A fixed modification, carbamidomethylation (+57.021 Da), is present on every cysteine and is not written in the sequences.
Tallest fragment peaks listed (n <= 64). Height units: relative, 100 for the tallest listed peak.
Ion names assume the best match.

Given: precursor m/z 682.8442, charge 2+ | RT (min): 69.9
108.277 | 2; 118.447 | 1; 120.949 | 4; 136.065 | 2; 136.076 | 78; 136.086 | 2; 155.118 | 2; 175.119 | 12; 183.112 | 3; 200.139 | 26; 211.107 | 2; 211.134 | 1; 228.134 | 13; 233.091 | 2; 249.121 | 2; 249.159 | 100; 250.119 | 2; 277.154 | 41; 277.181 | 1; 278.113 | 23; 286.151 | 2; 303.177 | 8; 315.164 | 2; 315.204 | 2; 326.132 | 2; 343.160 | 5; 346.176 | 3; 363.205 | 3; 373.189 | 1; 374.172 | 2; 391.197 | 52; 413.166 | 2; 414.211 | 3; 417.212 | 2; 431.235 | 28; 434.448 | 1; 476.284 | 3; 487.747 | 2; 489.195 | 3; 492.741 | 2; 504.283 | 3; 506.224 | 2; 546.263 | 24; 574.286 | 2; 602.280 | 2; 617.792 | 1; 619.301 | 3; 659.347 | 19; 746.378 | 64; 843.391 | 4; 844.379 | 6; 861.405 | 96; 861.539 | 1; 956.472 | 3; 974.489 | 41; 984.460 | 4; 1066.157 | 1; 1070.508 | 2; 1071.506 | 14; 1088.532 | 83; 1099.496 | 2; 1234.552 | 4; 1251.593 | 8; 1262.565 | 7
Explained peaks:
175.119  y1 +R
303.177  y2 +Q
431.235  y3 +Q
546.263  y4 +D
659.347  y5 +L
746.378  y6 +S
861.405  y7 +D
974.489  y8 +L
487.747  y8^2
1088.532  y9 +N
1251.593  y10 +Y
277.154  b2 +LY
391.197  b3 +N
504.283  b4 +L
619.301  b5 +D
286.151  y2-NH3
414.211  y3-NH3
843.391  y7-H2O
844.379  y7-NH3
956.472  y8-H2O
1071.506  y9-NH3
617.792  y10-NH3^2
373.189  b3-H2O
374.172  b3-NH3
602.280  b5-NH3
249.159  a2
363.205  a3
476.284  a4
200.139  internal NL-CO
228.134  internal NL
250.119  internal YN-CO
278.113  internal YN
343.160  internal NLD
506.224  internal YNLD
136.076  immonium Y
Assignment: LYNLDSLDQQR
Estimated probability: 0.99
PTMs: none
Precursor error: +0.5 ppm
Intensity explained: 92%
Backbone bonds with an ion: 10 of 10
Taxon: Marchantia polymorpha
Observed mass: 1363.674 Da
Order taken from the database: none

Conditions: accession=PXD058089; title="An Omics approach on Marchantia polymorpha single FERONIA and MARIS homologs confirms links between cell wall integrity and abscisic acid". Taxonomy: Marchantia polymorpha. Sample conditions: run type: fraction series; material: thallus with rhizoids; pooled conditions: Tak-1, Tak-2, Mpfer-1, Mpmri-1; extract: strong cation exchange fractionation; fraction: SCX fraction 6. Digestion protease: trypsin. Peptides were fragmented with HCD and the spectra were recorded on Q Exactive Plus.